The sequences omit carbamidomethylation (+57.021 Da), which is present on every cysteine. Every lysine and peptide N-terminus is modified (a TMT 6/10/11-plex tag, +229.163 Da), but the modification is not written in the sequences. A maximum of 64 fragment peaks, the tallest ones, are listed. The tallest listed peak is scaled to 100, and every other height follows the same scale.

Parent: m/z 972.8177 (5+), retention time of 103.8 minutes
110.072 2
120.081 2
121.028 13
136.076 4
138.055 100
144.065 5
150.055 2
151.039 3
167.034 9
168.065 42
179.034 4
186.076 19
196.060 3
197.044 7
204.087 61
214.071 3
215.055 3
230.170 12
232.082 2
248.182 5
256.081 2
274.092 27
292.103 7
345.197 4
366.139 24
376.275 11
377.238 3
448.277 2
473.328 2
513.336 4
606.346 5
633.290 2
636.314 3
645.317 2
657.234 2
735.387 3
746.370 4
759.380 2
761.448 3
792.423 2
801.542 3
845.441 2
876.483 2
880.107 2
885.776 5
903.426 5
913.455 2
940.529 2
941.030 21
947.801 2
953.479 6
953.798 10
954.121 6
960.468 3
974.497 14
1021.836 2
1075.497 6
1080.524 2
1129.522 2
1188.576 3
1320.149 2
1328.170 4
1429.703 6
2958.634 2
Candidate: DQCIVDDITYNVN(+2204.77)DTFHK
How sure: strong
Calculated mass: 4859.0777 Da; Mass error: -5.3 ppm; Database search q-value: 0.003; Neutral mass: 4859.052 Da
Annotated peaks: {"138.055": "HexNAc fragment oxonium", "204.087": "HexNAc oxonium", "168.065": "HexNAc-2H2O oxonium", "274.092": "NeuAc-H2O oxonium", "366.139": "HexHexNAc oxonium", "186.076": "HexNAc-H2O oxonium", "230.170": "cleaved tag", "376.275": "y1", "292.103": "NeuAc oxonium", "953.479": "Y1+++", "1075.497": "b7", "1429.703": "Y1++", "144.065": "HexNAc fragment oxonium", "885.776": "Y0+++", "345.197": "b1", "513.336": "y2", "136.076": "imm(Y)", "1328.170": "Y0++", "746.370": "b4", "761.448": "y4", "960.468": "b6", "1188.576": "b8", "110.072": "imm(H)", "633.290": "b3", "845.441": "b5", "657.234": "HexHexNAcNeuAc oxonium", "120.081": "imm(F)", "876.483": "y5"}

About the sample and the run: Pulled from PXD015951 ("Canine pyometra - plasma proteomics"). Organism(s): Canis lupus familiaris. Sample details: material: blood plasma. The protease used was trypsin. MS/MS acquired on Q Exactive Plus.